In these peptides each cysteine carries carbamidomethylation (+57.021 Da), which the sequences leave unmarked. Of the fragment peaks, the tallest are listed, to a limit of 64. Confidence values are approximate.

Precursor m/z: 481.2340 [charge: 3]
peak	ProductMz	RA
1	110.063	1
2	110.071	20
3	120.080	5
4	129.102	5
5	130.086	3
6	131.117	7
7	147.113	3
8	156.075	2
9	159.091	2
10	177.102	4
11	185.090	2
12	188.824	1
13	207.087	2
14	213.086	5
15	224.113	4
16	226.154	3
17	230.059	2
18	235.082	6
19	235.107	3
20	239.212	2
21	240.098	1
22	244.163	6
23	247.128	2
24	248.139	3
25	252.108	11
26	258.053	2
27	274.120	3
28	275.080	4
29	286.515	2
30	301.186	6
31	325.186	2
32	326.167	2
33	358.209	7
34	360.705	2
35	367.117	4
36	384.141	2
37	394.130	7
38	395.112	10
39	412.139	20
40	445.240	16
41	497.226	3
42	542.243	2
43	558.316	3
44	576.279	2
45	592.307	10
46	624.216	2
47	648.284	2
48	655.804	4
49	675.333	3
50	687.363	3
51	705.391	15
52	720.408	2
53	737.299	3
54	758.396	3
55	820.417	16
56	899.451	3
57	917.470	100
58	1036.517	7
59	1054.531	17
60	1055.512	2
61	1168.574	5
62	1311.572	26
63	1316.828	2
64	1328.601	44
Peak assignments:
917.470	y(9)
1328.601	y(12)
1311.572	y(12)-17
412.139	internal-CNH
110.071	Imm-H
1054.531	y(10)
820.417	y(8)
445.240	y(5)
705.391	y(7)
252.108	internal-NH
592.307	y(6)
1036.517	y(10)-18
358.209	y(4)
244.163	y(2)
301.186	y(3)
129.102	y(1)-18
213.086	internal-PD
120.080	Imm-F
1168.574	y(11)
224.113	internal-NH-28
655.804	y(12)-18^2
275.080	internal-CN
235.107	internal-FS
737.299	b(6)
226.154	y(2)-18
130.086	y(1)-17
274.120	b(2)
147.113	y(1)
899.451	y(9)-18
576.279	y(11)-17^2
185.090	internal-PD-28
Interpretation: ICNHPDLFSGGPK (confidence 99%)
Modified residues: only the fixed ones
Precursor mass error: -1.3 ppm
Share of listed intensity explained: 80%
Backbone bonds with an ion: 12 of 12
Observed mass: 1440.680 Da

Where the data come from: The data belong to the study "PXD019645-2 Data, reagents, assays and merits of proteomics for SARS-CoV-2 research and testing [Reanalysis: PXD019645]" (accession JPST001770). The proteins were cleaved with trypsin. MS instrument: Orbitrap Fusion Lumos.